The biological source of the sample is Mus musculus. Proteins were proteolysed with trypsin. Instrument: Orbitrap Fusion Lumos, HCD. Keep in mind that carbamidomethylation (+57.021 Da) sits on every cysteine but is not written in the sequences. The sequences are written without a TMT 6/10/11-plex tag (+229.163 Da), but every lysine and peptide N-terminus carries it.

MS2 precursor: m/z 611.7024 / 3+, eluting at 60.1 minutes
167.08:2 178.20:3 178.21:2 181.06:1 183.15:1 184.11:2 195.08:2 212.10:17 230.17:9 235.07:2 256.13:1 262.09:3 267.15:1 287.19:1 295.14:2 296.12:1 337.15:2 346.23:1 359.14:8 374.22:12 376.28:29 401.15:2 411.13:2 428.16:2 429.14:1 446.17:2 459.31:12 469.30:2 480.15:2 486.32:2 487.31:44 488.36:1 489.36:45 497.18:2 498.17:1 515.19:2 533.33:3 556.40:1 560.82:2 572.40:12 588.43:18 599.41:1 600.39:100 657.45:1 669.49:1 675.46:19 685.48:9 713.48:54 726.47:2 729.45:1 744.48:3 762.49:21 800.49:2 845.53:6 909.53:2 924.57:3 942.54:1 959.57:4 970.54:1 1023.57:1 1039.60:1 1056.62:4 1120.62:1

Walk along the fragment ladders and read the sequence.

Since the precursor at m/z 611.7024 has charge 3+, its neutral mass is 1832.085 Da.

Reading from the C-terminal end, the y series starts at water plus a proton (19.018):
y1 376.28: +357.26 = K(+229.16)
y2 489.36: +113.08 = L/I
y3 588.43: +99.07 = V
y4 675.46: +87.03 = S
y5 762.49: +87.03 = S
y6 909.53: +147.04 = M(+15.99)
y7 1023.57: +114.04 = N
y8 1120.62: +97.05 = P
Step from the last y ion to MH+: 712.47 = residues not identified by this step

Beginning at a proton (1.007), read the b ions from the N-terminus:
b1 287.19: +286.18 = G with the terminal +229.16
b2 374.22: +87.03 = S
b3 487.31: +113.09 = L/I
b4 600.39: +113.08 = L/I
b5 713.48: +113.09 = L/I
b7 924.57: +211.09 = a gap, perhaps N + P

The peptide GSILIPNM[Oxidation]SSVLK is the match, with a theoretical mass of 1832.085 Da. Note that the steps do not separate L from I.

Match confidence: 99%
Identified fragments:
m/z 184.11: PN-CO internal
m/z 212.10: PN internal
m/z 230.17: tag ion
m/z 235.07: M[Oxidation]S internal
m/z 262.09: NM[Oxidation] internal
m/z 287.19: b1
m/z 346.23: a2
m/z 359.14: PNM[Oxidation] internal
m/z 374.22: b2
m/z 376.28: y1
m/z 446.17: PNM[Oxidation]S internal
m/z 459.31: a3
m/z 469.30: b3-H2O
m/z 487.31: b3
m/z 489.36: y2
m/z 560.82: y8²⁺
m/z 572.40: a4
m/z 588.43: y3
m/z 600.39: b4
m/z 657.45: y4-H2O
m/z 675.46: y4
m/z 685.48: a5
m/z 713.48: b5
m/z 744.48: y5-H2O
m/z 762.49: y5
m/z 845.53: y6-CH4SO
m/z 909.53: y6
m/z 924.57: b7
m/z 959.57: y7-CH4SO
m/z 1023.57: y7
m/z 1056.62: y8-CH4SO
m/z 1120.62: y8